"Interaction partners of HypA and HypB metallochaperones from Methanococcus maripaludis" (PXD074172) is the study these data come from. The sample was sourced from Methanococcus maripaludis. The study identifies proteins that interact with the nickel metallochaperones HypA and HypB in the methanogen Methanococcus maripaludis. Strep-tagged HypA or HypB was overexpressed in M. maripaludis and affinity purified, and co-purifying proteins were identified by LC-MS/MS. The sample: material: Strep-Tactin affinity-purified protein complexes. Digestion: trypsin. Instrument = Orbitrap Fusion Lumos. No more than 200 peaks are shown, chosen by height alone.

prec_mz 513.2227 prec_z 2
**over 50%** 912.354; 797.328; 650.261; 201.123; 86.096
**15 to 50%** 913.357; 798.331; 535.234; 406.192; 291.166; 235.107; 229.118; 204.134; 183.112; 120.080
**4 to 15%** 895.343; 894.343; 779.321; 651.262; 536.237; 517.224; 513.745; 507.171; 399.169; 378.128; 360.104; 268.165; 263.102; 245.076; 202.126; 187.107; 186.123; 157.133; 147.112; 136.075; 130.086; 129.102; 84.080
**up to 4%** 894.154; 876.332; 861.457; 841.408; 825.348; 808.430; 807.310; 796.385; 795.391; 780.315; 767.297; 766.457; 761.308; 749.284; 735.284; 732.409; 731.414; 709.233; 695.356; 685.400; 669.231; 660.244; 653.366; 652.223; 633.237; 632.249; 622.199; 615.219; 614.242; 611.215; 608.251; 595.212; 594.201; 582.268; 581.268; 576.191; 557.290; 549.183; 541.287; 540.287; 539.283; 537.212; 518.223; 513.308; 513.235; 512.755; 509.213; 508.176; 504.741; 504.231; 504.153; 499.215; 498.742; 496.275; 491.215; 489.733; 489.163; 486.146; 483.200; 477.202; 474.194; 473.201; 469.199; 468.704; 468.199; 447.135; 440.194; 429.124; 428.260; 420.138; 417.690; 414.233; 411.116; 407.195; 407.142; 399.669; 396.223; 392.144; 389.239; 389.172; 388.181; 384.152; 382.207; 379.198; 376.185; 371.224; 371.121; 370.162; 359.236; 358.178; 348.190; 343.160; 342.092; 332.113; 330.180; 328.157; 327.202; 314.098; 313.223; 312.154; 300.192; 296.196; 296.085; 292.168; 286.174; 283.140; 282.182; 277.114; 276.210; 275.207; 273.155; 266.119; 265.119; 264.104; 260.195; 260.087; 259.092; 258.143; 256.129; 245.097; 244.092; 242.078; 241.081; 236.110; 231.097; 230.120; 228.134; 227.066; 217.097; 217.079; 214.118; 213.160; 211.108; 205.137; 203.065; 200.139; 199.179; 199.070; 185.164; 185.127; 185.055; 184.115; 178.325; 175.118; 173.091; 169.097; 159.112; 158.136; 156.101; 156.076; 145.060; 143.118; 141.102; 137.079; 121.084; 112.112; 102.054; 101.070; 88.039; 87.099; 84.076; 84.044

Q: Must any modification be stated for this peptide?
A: No, none.

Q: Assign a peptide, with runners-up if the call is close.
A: LDFDEDSGK, 0.99

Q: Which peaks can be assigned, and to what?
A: 147.112 y1+, 204.134 y2+, 291.166 y3+, 406.192 y4+, 535.234 y5+, 650.261 y6+, 797.328 y7+, 399.169 y7++, 912.354 y8+, 229.118 b2+, 376.185 b3+, 491.215 b4+, 735.284 b6+, 129.102 y1-H2O+, 130.086 y1-NH3+, 186.123 y2-H2O+, 187.107 y2-NH3+, 273.155 y3-H2O+, 388.181 y4-H2O+, 517.224 y5-H2O+, 632.249 y6-H2O+, 633.237 y6-NH3+, 779.321 y7-H2O+, 894.343 y8-H2O+, 211.108 b2-H2O+, 358.178 b3-H2O+, 473.201 b4-H2O+, 201.123 a2+, 348.190 a3+, 145.060 int SG, 185.055 int DS-H2O, 203.065 int DS, 227.066 int DE-H2O, 235.107 int DF-CO, 242.078 int DSG-H2O, 245.076 int DE, 260.087 int DSG, 263.102 int DF, 342.092 int DED-H2O, 360.104 int DED, 378.128 int DFD, 392.144 int FDE, 447.135 int DEDS, 507.171 int DFDE, 84.044 E-H2O immonium, 84.080 K-NH3 immonium, 86.096 L/I immonium, 88.039 D immonium, 102.054 E immonium, 120.080 F immonium, 87.099 L/I immonium M+1, 121.084 F immonium M+1, 202.126 a2+ M+1, 205.137 y2+ M+1, 230.120 b2+ M+1, 236.110 int DF-CO M+1, 264.104 int DF M+1, 292.168 y3+ M+1, 399.669 y7++ M+1, 407.195 y4+ M+1, 508.176 int DFDE M+1, 518.223 y5-H2O+ M+1, 536.237 y5+ M+1, 651.262 y6+ M+1, 798.331 y7+ M+1, 895.343 y8-H2O+ M+1, 913.357 y8+ M+1

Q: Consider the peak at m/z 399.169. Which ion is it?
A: Assignment for m/z 399.169: y7++, i.e. the last 7 residues (FDEDSGK), charge 2+.

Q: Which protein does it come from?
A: S-layer protein (TIGR01564 family) (HNP95_001209, A0A7J9PWD1), residues 432 to 440.